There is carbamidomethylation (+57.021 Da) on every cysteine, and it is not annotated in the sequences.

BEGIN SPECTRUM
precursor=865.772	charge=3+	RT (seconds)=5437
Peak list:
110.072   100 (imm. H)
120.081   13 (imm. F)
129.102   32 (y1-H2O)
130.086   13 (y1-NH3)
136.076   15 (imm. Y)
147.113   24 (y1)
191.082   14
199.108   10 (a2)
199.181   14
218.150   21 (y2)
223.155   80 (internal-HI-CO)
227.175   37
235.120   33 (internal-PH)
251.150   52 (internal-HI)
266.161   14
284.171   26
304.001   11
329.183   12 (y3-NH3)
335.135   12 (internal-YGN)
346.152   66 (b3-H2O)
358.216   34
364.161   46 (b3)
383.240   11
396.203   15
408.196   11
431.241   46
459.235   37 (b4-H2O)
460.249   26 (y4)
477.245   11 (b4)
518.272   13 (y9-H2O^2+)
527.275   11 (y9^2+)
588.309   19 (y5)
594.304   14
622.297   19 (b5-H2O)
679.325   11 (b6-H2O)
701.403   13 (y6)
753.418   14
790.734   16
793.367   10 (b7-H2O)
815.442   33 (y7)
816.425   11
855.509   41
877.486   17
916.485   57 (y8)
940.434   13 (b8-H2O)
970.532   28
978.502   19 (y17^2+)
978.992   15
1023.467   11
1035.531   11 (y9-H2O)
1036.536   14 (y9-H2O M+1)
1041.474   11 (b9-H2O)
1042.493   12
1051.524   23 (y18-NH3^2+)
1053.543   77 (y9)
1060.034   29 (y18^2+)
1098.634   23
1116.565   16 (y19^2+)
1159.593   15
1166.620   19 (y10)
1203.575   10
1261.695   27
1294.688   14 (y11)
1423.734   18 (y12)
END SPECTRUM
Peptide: EPHIYGNFTLEQIHTNLQNQAK
Probability correct: 0.99
Monoisotopic mass: 2594.2877 Da
Bond coverage: 14 of 21
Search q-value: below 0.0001
Protein's organism: Helicobacter cinaedi
Stretches of unproven order: E1-H3, G6-L10, N19-Q20
Probably co-isolated: ILMLYKDPIYVVHK/2 at m/z 866.50, with b2 227.18, y2 284.17, b3 358.22, y3 383.24, y7 855.51, b7 877.49, y8 970.53, y9 1098.63, y10 1261.70

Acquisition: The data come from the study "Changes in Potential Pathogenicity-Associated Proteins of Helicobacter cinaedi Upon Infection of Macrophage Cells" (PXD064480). Taxonomy: Helicobacter cinaedi CCUG 18818 = ATCC BAA-847. Conditions of this sample: strain: ATCC BAA-847. The digest was prepared with trypsin. Measurements were performed with Q Exactive HF as the instrument.